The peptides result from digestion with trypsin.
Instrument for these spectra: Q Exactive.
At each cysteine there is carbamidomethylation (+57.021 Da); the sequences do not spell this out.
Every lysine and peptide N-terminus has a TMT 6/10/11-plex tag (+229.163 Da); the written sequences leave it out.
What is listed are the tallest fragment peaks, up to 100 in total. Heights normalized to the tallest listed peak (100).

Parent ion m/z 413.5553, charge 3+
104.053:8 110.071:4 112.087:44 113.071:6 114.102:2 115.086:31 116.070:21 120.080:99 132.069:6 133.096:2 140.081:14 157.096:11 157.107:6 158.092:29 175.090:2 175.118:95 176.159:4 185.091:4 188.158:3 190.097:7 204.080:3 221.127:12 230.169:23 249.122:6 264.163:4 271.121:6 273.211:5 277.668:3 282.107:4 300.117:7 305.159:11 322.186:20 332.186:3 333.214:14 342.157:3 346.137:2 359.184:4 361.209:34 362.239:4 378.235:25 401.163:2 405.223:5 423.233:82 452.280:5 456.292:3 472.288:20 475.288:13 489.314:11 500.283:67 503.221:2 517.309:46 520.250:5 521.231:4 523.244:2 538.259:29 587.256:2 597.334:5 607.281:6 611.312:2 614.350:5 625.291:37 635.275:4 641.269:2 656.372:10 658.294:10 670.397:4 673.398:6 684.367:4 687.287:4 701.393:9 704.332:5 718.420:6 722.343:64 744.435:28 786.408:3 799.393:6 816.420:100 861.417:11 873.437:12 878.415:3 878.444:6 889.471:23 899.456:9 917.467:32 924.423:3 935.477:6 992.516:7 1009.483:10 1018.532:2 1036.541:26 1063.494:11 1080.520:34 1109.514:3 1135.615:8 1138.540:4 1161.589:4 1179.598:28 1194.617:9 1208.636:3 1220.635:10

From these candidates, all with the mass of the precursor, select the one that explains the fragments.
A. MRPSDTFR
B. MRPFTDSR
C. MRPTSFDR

Selected: A, MRPSDTFR.

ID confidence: 0.99
Identified fragments:
y1 175.118
y2 322.186
y3 423.233
y4 538.259
y5 625.291
y6 722.343
y7 878.444
b1 361.209
b2 517.309
b4 701.393
b5 816.420
b6 917.467
y1-H2O 157.107
y1-NH3 158.092
y2-NH3 305.159
y3-H2O 405.223
y4-H2O 520.250
y4-NH3 521.231
y5-H2O 607.281
y6-H2O 704.332
y7-NH3 861.417
b2-NH3 500.283
b3-NH3 597.334
b4-NH3 684.367
b5-NH3 799.393
b6-H2O 899.456
a1 333.214
a2 489.314
a4 673.398
a6 889.471
int PS-CO 157.096
int PS 185.091
int TF-CO 221.127
int TF 249.122
int PSD-H2O 282.107
int PSD 300.117
int PSDT 401.163
immonium M 104.053
immonium R-NH3 112.087
immonium F 120.080
intact tag 230.169